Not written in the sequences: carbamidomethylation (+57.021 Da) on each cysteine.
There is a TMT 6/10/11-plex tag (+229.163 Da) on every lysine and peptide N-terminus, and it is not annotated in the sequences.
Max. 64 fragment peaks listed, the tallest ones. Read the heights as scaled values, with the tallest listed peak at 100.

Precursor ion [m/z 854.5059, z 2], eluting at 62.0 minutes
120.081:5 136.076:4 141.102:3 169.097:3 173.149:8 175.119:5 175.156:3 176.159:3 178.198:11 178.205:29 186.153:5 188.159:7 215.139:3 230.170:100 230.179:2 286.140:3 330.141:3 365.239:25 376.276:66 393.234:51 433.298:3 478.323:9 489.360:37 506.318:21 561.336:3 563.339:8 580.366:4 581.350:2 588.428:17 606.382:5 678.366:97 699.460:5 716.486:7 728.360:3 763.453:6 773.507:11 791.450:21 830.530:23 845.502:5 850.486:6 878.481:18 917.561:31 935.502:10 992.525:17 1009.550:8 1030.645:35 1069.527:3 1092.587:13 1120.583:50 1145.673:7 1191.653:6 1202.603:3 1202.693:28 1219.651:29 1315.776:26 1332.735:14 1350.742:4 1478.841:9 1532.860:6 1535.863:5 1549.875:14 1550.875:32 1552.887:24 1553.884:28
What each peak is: 376.276 y(1) +K | 489.360 y(2) +L | 588.428 y(3) +V | 716.486 y(4) +Q | 773.507 y(5) +G | 830.530 y(6) +G | 917.561 y(7) +S | 1030.645 y(8) +L | 1145.673 y(9) +D | 1202.693 y(10) +G | 1315.776 y(11) +L | 393.234 b(1) +Y | 506.318 b(2) +L | 563.339 b(3) +G | 678.366 b(4) +D | 791.450 b(5) +L | 878.481 b(6) +S | 935.502 b(7) +G | 992.525 b(8) +G | 1120.583 b(9) +Q | 1219.651 b(10) +V | 1332.735 b(11) +L | 699.460 y(4)-17 | 365.239 a(1) | 478.323 a(2) | 763.453 a(5) | 850.486 a(6) | 1092.587 a(9) | 1191.653 a(10) | 845.502 precursor-18(2+) | 286.140 internal-LGD | 330.141 internal-SGGQ | 136.076 imm Y | 230.170 cleaved tag
Proposed peptide: YLGDLSGGQVLK
Match confidence: 99%
Mass error: -0.0 ppm
From protein: Heme oxygenase 1 (Hmox1, P14901)
Residues: 137-148
Observed mass: 1706.997 Da

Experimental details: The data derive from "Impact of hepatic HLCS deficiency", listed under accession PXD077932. Species of origin: Mus musculus. Conditions of this sample: run type: fraction series; material: liver; genotype: Hlcs floxed; time: 24 h fasted; tmt mix: eGFP-injected control and iCre-injected Hlcs liver knockout; fraction: 10. The peptides result from digestion with trypsin. The fragmentation method was HCD, and the measurements were made on Orbitrap Fusion Lumos.